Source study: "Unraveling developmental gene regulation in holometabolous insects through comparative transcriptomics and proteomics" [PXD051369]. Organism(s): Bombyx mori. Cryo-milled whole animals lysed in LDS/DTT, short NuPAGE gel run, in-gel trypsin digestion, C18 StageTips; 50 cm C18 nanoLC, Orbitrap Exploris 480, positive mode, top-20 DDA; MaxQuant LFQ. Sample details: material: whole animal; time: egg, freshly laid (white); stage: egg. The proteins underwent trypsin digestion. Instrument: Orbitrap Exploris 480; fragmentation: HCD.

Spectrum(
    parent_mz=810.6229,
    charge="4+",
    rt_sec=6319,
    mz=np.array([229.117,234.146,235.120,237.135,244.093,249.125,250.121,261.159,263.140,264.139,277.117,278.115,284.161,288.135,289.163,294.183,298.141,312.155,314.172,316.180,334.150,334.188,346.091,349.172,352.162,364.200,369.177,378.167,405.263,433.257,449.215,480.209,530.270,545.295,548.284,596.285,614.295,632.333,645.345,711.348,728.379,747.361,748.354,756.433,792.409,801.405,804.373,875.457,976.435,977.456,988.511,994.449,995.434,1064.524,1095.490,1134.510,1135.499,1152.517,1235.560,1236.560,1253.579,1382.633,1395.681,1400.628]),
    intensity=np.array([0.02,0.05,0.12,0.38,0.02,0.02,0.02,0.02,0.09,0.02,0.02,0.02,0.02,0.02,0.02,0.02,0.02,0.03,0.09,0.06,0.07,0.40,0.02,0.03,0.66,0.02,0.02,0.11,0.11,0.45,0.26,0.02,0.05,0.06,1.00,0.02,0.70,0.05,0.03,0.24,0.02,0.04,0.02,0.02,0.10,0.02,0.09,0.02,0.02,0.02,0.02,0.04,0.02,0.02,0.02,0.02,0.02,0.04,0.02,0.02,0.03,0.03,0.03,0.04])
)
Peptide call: VVDLSASFEGSQDQNYVFTGTW(kyn)GDSPVDSK
Reliability: 40%
Fragment assignments:
234.146,y2
314.172,b3
349.172,y3
545.295,y5
632.333,y6
747.361,y7
801.405,b8-H2O
804.373,y8
976.435,y9-H2O
994.449,y9
1095.490,y10
1134.510,y11-H2O
1135.499,y11-NH3
1152.517,y11
1235.560,y12-H2O
1236.560,y12-NH3
1253.579,y12
1382.633,y13-H2O
1400.628,y13